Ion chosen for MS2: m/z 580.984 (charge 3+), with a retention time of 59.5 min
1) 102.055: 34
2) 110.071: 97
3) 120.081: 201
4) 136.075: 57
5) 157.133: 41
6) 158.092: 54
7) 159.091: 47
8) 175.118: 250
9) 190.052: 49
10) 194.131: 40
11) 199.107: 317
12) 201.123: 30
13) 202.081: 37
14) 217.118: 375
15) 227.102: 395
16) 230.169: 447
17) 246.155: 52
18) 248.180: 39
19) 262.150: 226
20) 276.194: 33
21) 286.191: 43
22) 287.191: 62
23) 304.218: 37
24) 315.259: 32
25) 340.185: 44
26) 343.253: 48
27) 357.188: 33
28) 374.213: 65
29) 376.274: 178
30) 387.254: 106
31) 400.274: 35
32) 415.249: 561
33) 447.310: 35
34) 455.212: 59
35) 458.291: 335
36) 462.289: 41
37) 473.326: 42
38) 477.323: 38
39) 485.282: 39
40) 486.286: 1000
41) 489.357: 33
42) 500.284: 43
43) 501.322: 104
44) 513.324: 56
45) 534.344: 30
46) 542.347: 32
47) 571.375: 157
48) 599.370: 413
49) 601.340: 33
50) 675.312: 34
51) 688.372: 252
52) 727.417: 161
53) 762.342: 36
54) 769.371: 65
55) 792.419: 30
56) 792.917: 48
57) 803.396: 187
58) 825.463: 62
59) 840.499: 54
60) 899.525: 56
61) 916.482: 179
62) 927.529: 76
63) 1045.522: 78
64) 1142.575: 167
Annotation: imm(E) at 102.055, y_1-NH3 at 158.092, y_1 at 175.118, internal PE-CO at 199.107, internal SN at 202.081, internal PE at 227.102, cleaved tag at 230.169, y_2 at 246.155, b_1 at 287.191, internal IPE at 340.185, y_3-NH3 at 357.188, y_3 at 374.213, a_2 at 387.254, b_2 at 415.249, internal PELD at 455.212, a_3 at 458.291, b_3 at 486.286, a_4 at 571.375, b_4 at 599.370, y_5 at 601.340, y_6 at 688.372, y_7 at 803.396, b_6 at 825.463, y_8 at 916.482, y_9 at 1045.522, y_10 at 1142.575
Peptide candidates:
- [+229.1629]-GQAIPELDSNLQAR - very strong
Modified residues: a TMT 6/10/11-plex tag on the N-terminus | Chemical formula: C71[13C]4H126N21[15N]O25 | Theoretical neutral mass: 1739.9369 Da | Backbone bonds with an ion: 12 of 13 | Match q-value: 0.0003

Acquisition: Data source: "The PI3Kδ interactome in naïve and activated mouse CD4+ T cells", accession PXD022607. The sample was taken from Mus musculus. Experimental condition: material: CD4+ T cell blasts; extract: streptavidin affinity purification; mixed: p110δ-AviTag vs control pull-down, unstimulated vs TCR-stimulated. Protein digestion was performed with trypsin. Spectra from Q Exactive Plus, fragmentation method HCD.